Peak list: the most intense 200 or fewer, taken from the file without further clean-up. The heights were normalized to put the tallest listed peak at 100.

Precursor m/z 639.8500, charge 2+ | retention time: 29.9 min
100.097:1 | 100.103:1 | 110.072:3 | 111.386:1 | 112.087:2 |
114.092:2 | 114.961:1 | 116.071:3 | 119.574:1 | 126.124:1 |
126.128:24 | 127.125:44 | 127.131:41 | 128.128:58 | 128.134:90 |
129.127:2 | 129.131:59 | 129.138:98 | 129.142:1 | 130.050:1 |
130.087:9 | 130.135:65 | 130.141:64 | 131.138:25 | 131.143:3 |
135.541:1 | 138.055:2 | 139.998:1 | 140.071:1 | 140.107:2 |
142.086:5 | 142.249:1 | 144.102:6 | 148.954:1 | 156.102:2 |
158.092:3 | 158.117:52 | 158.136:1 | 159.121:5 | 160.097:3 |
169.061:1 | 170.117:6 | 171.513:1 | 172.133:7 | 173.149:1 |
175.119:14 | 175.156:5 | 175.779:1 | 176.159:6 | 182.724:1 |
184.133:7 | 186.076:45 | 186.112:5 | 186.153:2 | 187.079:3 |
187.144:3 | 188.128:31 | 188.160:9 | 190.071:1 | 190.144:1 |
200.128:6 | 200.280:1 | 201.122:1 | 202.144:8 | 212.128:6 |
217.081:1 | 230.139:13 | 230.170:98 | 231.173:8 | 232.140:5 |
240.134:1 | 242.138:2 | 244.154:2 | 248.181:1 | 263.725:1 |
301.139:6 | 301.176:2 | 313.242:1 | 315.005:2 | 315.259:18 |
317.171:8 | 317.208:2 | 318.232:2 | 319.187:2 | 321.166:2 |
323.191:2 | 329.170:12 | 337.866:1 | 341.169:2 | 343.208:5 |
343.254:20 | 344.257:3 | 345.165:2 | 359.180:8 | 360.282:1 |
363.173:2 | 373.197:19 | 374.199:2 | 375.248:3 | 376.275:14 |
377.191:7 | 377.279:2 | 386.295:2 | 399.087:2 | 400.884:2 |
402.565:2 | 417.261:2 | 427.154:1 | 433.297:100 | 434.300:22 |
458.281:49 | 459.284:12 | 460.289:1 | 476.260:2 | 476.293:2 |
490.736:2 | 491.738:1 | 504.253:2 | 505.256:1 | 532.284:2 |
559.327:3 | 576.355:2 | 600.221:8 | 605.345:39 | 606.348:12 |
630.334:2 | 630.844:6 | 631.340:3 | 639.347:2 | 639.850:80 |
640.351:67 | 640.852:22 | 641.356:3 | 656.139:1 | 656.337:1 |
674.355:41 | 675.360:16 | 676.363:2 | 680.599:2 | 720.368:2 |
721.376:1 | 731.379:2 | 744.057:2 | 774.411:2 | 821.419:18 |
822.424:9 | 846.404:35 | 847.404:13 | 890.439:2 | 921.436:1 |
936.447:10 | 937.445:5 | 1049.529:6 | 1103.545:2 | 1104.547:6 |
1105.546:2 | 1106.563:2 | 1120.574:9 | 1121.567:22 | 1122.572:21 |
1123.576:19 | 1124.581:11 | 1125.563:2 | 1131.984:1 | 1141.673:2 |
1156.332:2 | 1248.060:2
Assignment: [+229.1629]-LDTDGDGK[+229.1629]
Confidence in the match: high, 99%
Share of listed intensity explained: 70%
Bond coverage: 7 of 7
Residues the ladder does not order: none
Assigned peaks:
- y1, 376.275
- y2, 433.297
- y4, 605.345
- y5, 720.368
- y6, 821.419
- y7, 936.447
- b1, 343.254
- b2, 458.281
- b3, 559.327
- b4, 674.355
- b5, 731.379
- b6, 846.404
- a1, 315.259
- p-H2O²⁺, 630.844
- p²⁺, 639.850
- cleaved tag, 230.170
- reporter ion, 126.124
- reporter ion, 126.128
- reporter ion, 127.125
- reporter ion, 127.131
- reporter ion, 128.128
- reporter ion, 128.134
- reporter ion, 129.127
- reporter ion, 129.131
- reporter ion, 129.138
- reporter ion, 129.142
- reporter ion, 130.135
- reporter ion, 130.141
- reporter ion, 131.138
- reporter ion, 131.143
- cleaved tag+i, 231.173
- b1+i, 344.257
- y1+i, 377.279
- y2+i, 434.300
- b2+i, 459.284
- b2+2i, 460.289
- y4+i, 606.348
- p-H2O²⁺+i, 631.340
- p²⁺+i, 640.351
- p²⁺+2i, 640.852
- p²⁺+3i, 641.356
- b4+i, 675.360
- b4+2i, 676.363
- y5+i, 721.376
- y6+i, 822.424
- b6+i, 847.404
- y7+i, 937.445

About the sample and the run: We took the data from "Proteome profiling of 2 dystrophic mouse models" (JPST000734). organism=Mus musculus. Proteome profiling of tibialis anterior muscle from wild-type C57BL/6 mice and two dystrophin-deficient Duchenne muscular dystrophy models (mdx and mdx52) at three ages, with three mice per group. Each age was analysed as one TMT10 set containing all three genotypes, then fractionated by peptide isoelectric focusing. The peptides come from proteins digested with trypsin. Instrument: Q Exactive (fragmentation by HCD).